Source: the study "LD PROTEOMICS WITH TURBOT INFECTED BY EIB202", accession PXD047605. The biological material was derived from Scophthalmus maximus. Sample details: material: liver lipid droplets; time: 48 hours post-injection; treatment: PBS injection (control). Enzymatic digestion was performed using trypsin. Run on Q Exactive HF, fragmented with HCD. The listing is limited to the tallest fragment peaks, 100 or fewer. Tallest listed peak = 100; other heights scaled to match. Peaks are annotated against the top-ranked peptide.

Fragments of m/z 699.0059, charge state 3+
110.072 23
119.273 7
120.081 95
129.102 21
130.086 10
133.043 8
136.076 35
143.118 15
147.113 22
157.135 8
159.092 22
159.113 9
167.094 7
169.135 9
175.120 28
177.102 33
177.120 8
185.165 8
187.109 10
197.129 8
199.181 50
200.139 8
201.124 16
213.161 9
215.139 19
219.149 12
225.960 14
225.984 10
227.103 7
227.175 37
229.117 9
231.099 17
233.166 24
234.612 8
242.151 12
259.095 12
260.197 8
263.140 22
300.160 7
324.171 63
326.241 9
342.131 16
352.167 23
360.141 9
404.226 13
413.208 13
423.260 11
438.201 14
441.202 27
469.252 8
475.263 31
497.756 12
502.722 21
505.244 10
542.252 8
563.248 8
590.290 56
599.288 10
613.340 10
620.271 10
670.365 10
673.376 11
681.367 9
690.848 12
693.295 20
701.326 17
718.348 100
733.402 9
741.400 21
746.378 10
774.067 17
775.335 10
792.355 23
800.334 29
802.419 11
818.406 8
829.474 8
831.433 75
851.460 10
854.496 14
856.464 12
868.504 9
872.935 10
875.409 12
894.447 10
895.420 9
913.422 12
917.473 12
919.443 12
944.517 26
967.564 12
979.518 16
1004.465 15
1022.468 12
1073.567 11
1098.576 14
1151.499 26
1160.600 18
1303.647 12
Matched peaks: {"175.120": "y(1) +R", "404.226": "y(3) +TQ", "475.263": "y(4) +A", "590.290": "y(5) +D", "718.348": "y(6) +Q", "831.433": "y(7) +I", "944.517": "y(8) +L", "1073.567": "y(9) +E", "1303.647": "y(11) +TE", "352.167": "b(2) +(cam)-FF", "693.295": "b(5) +PED", "792.355": "b(6) +V", "1151.499": "b(9) +TEE", "701.326": "y(6)-NH3", "177.102": "a(1)", "324.171": "a(2)", "342.131": "int. PED", "360.141": "int. TEE", "441.202": "int. PEDV", "120.081": "Imm-F"}
Candidate: (cam)-FFPEDVTEELIQDATQR (65%)
Observed mass: 2093.996 Da